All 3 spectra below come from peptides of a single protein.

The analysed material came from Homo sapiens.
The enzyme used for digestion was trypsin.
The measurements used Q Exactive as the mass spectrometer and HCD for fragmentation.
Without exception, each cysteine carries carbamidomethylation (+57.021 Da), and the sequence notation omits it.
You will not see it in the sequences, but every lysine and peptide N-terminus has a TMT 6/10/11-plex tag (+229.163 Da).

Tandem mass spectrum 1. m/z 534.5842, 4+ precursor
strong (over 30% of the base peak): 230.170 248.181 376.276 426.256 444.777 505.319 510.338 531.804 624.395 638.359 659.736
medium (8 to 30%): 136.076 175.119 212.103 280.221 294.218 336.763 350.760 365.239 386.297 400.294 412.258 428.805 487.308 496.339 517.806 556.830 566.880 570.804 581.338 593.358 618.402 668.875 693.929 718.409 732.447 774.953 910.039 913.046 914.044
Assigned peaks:
ion	m/z
immonium Y	136.076
tag ion	230.170
b1++	294.218
b2++	350.760
y1+	376.276
b3++	400.294
b4++	428.805
y5++	444.777
y2-H2O+	487.308
y2+	505.319
b5++	510.338
b6++	566.880
y3+	618.402
b7++	624.395
y9++	668.875
b8-NH3++	693.929
y10++	718.409
y4+	732.447
y11++	774.953
Top candidate: KLVGYLDRNLEK
Probability correct: 99%

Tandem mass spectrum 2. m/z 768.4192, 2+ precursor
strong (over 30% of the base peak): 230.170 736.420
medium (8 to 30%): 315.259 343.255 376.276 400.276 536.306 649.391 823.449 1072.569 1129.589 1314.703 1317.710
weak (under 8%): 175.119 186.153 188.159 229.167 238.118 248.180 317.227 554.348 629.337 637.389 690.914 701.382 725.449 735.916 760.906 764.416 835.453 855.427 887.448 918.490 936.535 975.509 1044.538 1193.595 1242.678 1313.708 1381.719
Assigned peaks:
ion	m/z
tag ion	230.170
a1+	315.259
b1+	343.255
y1+	376.276
b2+	400.276
y2+	536.306
b4+	554.348
b5-CH4SO+	637.389
y3+	649.391
b5+	701.382
precursor-CH4SO++	736.420
y4+	764.416
b7-CH4SO+	823.449
y5+	835.453
b7+	887.448
y6-CH4SO+	918.490
b8-CH4SO+	936.535
y7-CH4SO+	975.509
y8-CH4SO+	1072.569
y9-CH4SO+	1129.589
y9+	1193.595
Top candidate: LGPGM(ox)ADICK
Probability correct: 99%

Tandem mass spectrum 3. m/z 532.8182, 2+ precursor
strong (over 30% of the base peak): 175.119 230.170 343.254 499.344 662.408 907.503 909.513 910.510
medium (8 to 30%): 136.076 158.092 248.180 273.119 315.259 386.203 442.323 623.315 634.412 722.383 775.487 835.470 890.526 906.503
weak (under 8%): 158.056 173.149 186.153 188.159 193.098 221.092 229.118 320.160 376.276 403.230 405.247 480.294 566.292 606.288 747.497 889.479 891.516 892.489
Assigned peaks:
ion	m/z
immonium Y	136.076
y1-NH3+	158.092
y1+	175.119
int GY-CO	193.098
int GY	221.092
int LD	229.118
tag ion	230.170
y2-NH3+	273.119
a1+	315.259
int VGY	320.160
b1+	343.254
y3-NH3+	386.203
y3+	403.230
b2+	442.323
b3+	499.344
y4+	566.292
y5-NH3+	606.288
y5+	623.315
a4+	634.412
b4+	662.408
y6+	722.383
a5+	747.497
b5+	775.487
b6+	890.526
Top candidate: LVGYLDR
Probability correct: 99%

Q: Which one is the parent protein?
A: Prosaposin (PSAP, P07602).

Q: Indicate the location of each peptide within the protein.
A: LGPGMADICK (233-242), KLVGYLDRNLEK (414-425), LVGYLDR (415-421).

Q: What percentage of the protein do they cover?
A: Residue count: 22 covered of 524 total (4%).